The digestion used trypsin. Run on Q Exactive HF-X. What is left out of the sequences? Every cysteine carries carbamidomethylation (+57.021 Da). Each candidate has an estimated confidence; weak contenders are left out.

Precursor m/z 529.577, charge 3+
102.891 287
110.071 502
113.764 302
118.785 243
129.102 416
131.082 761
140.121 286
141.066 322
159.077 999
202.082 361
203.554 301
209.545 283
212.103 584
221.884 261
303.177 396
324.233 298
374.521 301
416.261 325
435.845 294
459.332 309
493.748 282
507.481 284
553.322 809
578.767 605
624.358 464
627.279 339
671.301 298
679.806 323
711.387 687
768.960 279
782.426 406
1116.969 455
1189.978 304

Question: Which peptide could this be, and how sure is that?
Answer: ASASNGSDDASAHIQR
Chance of being right: 0.99
Next best: none

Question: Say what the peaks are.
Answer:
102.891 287 unassigned
110.071 502 H immonium
113.764 302 unassigned
118.785 243 unassigned
129.102 416 unassigned
131.082 761 a2
140.121 286 unassigned
141.066 322 b2-H2O
159.077 999 b2
202.082 361 internal-SN
203.554 301 unassigned
209.545 283 unassigned
212.103 584 b3-H2O
221.884 261 unassigned
303.177 396 y2
324.233 298 unassigned
374.521 301 unassigned
416.261 325 y3
435.845 294 unassigned
459.332 309 unassigned
493.748 282 unassigned
507.481 284 unassigned
553.322 809 y4
578.767 605 y11 2+
624.358 464 y5
627.279 339 y12-NH3 2+
671.301 298 unassigned
679.806 323 unassigned
711.387 687 y6
768.960 279 unassigned
782.426 406 y7
1116.969 455 unassigned
1189.978 304 unassigned

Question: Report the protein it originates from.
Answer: Carboxylesterase Culp1 (cut7, P9WP43, Mycobacterium tuberculosis), residues 87 to 102.

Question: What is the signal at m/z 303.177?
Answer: Ion y2 is the peak at m/z 303.177: the last 2 residues (QR), charge 1+.